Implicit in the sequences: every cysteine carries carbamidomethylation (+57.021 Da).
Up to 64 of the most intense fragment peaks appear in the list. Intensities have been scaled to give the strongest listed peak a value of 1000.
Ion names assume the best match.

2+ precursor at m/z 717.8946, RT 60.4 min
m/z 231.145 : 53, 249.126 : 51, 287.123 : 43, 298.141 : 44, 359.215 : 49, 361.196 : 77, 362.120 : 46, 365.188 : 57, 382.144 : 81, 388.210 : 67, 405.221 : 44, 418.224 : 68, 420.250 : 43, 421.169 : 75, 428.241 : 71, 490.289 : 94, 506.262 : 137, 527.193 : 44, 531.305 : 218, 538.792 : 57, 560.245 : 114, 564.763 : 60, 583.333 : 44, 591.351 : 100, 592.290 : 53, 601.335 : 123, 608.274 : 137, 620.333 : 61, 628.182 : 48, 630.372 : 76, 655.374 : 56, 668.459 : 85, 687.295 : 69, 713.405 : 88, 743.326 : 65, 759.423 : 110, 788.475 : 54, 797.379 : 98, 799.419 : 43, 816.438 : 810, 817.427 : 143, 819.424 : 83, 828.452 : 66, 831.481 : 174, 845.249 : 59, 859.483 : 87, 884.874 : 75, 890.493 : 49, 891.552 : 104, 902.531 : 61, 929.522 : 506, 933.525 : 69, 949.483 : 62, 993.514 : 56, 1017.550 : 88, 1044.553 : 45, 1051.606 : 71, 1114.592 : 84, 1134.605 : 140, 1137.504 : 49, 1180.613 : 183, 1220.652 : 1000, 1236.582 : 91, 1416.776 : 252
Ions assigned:
361.20	y2
418.22	y3
531.31	y4
630.37	y5
759.42	y6
816.44	y7
929.52	y8
538.79	y9²⁺
1220.65	y11
506.26	b5
1017.55	b10
799.42	y7-NH3
601.34	b6-H2O
Interpretation: TLSGFIGEVLGWR - 99%
PTMs: none | Molecular formula: C67H103N17O18 | Theoretical neutral mass: 1433.7667 Da | Precursor mass error: +5.5 ppm | Explained intensity: 45% | Bonds covered: 9 of 12

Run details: Species of origin: Flavobacterium johnsoniae. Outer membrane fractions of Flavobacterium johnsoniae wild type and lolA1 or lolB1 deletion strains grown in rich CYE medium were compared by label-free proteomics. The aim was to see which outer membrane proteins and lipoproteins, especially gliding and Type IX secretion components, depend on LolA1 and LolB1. For digestion, trypsin was used. The peptides were measured on timsTOF Pro.